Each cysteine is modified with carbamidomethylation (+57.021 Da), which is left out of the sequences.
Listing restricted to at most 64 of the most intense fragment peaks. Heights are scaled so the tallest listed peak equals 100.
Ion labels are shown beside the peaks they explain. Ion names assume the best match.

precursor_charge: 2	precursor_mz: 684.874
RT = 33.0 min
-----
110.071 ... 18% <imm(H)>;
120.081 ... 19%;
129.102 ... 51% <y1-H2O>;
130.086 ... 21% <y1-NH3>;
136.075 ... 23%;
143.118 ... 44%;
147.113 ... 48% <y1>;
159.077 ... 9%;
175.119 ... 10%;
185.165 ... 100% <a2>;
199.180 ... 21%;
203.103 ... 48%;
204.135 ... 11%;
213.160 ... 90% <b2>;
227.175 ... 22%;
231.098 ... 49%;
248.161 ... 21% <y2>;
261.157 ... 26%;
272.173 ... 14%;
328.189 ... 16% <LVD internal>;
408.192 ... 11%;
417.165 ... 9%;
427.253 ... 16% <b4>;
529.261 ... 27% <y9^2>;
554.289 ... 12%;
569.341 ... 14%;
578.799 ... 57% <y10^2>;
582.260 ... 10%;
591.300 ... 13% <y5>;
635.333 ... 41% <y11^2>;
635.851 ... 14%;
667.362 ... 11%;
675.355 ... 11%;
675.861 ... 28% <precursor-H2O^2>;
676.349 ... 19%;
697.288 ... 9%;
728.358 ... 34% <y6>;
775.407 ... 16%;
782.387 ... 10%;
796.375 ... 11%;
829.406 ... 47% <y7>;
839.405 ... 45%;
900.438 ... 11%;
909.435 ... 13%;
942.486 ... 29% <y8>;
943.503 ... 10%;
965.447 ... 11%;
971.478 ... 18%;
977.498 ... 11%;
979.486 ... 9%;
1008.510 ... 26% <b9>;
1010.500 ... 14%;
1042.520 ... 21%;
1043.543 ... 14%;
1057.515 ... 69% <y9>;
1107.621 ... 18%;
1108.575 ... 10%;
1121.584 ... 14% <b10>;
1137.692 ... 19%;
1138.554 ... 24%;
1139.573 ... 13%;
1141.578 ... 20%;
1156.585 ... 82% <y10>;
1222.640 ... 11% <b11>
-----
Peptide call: VLVDLTHDDITK (0.99)
Modified residues: none | Share of listed intensity explained: 54% | Backbone bonds with an ion: 10 of 11 | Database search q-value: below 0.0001 | Observed mass: 1367.733 Da
Likely also present: TEEGLGFNIM[+15.9949]GGK (2+, m/z 684.83): y2 204.135, b2 231.098, y3 261.157, y4 408.192, b4 417.165, y7 782.387, y8 839.405, y11 1138.554

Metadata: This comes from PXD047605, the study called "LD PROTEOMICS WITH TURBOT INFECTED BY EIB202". The specimen is from Scophthalmus maximus. Turbot were injected intraperitoneally with PBS, live Edwardsiella piscicida EIB202, or inactivated EIB202 to test how immune stimulation changes the liver lipid droplet proteome. Liver lipid droplets were isolated 48 hours after injection and analysed by label-free quantitative proteomics. Sample details: material: liver lipid droplets; time: 48 hours post-injection; treatment: PBS injection (control). Protein cleavage by trypsin. Fragmentation by HCD; spectra measured on Q Exactive HF.